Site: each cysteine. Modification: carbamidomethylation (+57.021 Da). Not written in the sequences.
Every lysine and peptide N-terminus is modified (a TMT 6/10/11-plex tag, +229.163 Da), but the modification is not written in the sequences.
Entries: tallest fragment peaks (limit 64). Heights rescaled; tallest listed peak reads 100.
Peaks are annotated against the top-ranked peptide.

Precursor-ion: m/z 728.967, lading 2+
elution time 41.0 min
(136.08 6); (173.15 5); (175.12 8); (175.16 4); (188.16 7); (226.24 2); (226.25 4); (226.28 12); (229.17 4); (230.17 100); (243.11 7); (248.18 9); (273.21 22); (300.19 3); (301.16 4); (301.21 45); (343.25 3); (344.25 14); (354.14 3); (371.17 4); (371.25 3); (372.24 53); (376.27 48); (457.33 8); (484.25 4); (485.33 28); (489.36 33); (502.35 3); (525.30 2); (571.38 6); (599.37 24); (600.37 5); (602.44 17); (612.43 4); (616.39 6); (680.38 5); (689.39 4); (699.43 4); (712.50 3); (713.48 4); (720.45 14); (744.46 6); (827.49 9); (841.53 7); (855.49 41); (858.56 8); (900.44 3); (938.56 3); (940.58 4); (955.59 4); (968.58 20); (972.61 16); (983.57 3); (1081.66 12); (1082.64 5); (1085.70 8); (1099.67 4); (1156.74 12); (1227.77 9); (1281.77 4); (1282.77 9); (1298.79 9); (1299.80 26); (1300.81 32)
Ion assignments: 376.27 (y1), 489.36 (y2), 602.44 (y3), 858.56 (y5), 972.61 (y6), 1085.70 (y7), 1156.74 (y8), 301.21 (b1), 372.24 (b2), 485.33 (b3), 599.37 (b4), 855.49 (b6), 968.58 (b7), 1081.66 (b8), 712.50 (y4-H2O), 713.48 (y4-NH3), 841.53 (y5-NH3), 273.21 (a1), 344.25 (a2), 457.33 (a3), 571.38 (a4), 827.49 (a6), 940.58 (a7), 720.45 (precursor-NH3^2), 243.11 (int NQ), 371.17 (int NQQ), 484.25 (int LNQQ), 230.17 (cleaved tag)
Top candidate: AALNQQILK
How sure: secure, 99%
Modifications: only the fixed ones | Explained intensity: 72% | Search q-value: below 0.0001 | Source protein: Rhophilin-2 (RHPN2, Q8IUC4) | Residues: 41-49 | Observed mass: 1455.919 Da

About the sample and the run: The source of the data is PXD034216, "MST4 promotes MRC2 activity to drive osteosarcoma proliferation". The sample under study is from Homo sapiens. The sample: strain: SaOS-2; material: osteosarcoma cells; tmt mix: MST4 overexpression and empty vector control, three replicates each. Digestion protease: trypsin. Spectra were acquired by HCD fragmentation; the instrument was Orbitrap Fusion.